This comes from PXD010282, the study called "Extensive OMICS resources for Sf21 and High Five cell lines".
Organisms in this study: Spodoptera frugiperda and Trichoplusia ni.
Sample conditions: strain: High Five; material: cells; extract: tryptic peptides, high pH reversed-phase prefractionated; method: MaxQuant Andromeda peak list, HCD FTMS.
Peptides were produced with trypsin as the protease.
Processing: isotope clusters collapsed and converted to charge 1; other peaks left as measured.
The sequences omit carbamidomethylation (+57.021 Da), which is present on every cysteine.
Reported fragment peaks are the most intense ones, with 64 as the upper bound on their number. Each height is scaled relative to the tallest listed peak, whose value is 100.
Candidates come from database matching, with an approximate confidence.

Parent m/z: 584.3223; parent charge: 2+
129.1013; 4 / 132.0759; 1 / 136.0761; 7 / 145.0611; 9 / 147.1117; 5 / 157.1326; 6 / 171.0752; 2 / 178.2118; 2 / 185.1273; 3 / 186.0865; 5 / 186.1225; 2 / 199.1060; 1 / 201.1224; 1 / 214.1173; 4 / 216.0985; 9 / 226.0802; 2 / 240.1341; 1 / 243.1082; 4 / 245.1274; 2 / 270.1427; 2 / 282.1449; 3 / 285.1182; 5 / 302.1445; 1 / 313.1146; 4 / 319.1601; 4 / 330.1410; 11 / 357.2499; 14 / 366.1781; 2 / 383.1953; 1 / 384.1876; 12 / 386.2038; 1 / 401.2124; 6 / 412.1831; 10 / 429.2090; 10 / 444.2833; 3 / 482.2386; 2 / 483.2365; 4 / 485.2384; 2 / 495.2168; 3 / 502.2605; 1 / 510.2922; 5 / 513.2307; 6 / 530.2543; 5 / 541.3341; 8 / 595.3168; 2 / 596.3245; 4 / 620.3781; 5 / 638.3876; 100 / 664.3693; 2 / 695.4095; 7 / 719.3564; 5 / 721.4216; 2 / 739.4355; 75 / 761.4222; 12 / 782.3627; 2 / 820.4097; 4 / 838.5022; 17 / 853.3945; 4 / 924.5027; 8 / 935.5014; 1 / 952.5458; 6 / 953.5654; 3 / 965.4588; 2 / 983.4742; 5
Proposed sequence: SGANVTPPSPLK (99%)
Bonds covered: 9 of 11
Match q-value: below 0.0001
Source protein: Ribonuclease H2 subunit B (LOC113492825, A0A7E5VDC9)
Protein positions: 9-20
Taxon: Trichoplusia ni
Order not shown by the fragments: S1-G2, P10-L11
Explained peaks: 129.10 (y1-H2O) | 145.06 (b2) | 147.11 (y1) | 186.09 (AN internal) | 186.12 (NV-CO internal) | 199.11 (TP internal) | 201.12 (VT internal) | 214.12 (NV internal) | 216.10 (b3) | 243.11 (GAN internal) | 282.14 (PPS internal) | 302.14 (a4) | 313.11 (b4-NH3) | 330.14 (b4) | 357.25 (y3) | 383.20 (TPPS internal) | 386.20 (ANVT internal) | 401.21 (a5) | 412.18 (b5-NH3) | 429.21 (b5) | 444.28 (y4) | 502.26 (a6) | 513.23 (b6-NH3) | 530.25 (b6) | 541.33 (y5) | 620.38 (y6-H2O) | 638.39 (y6) | 721.42 (y7-H2O) | 739.44 (y7) | 838.50 (y8) | 952.55 (y9)